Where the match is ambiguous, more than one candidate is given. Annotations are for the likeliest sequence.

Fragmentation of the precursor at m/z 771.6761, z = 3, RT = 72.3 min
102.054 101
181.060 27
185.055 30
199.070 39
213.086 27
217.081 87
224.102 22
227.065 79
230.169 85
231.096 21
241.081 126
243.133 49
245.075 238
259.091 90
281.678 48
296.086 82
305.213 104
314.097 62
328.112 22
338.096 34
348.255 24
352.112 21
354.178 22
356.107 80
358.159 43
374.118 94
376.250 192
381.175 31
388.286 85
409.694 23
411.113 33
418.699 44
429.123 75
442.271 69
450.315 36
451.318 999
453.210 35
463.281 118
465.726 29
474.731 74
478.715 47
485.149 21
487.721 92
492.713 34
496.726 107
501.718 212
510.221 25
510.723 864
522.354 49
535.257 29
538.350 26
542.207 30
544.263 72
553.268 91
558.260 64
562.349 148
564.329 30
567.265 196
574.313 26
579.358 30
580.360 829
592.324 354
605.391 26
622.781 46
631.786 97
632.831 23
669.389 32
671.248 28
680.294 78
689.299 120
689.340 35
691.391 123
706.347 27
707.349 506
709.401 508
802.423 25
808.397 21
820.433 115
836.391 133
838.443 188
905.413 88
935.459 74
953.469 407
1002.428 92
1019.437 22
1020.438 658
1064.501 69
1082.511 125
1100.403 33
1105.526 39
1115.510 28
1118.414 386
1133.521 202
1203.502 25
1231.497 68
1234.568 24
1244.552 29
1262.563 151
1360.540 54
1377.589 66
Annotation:
451.318	y1
580.360	y2
709.401	y3
838.443	y4
953.469	y5
1082.511	y6
376.250	b1
463.281	b2
592.324	b3
707.349	b4
836.391	b5
1118.414	b7
1231.497	b8
1360.540	b9
562.349	y2-18
281.678	y2-18(2+)
691.391	y3-18
820.433	y4-18
935.459	y5-18
1064.501	y6-18
574.313	b3-18
689.340	b4-18
905.413	b6-98
1020.438	b7-98
1100.403	b7-18
1133.521	b8-98
1262.563	b9-98
1377.589	b10-98
348.255	a1
564.329	a3
808.397	a5
1203.502	a8
199.070	int. SE-18
217.081	int. SE
227.065	int. ED-18
231.096	int. EE-28
241.081	int. EE-18
243.133	int. LE
245.075	int. ED
259.091	int. EE
356.107	int. EDE-18
358.159	int. DLE
374.118	int. EDE
102.054	immonium E
305.213	whole tag
Interpretation: [+304.2071]-ASEDES[+79.9663]DLEDEEEK[+304.2071]
Posterior probability: 0.99
Modifications: a TMTpro tag on the N-terminus, phosphorylation on S6 and a TMTpro tag on K14
Molecular formula: C79[13C]14H148N17[15N]4O44P
Error: -0.6 ppm
Explained intensity: 68%
Bond coverage: 12 of 13
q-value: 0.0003
Neutral mass: 2312.006 Da
Order not shown by the fragments: S6-D7

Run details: Experimental condition: fraction: 1. Enzymatic digestion was performed using trypsin. The spectra were recorded with HCD fragmentation.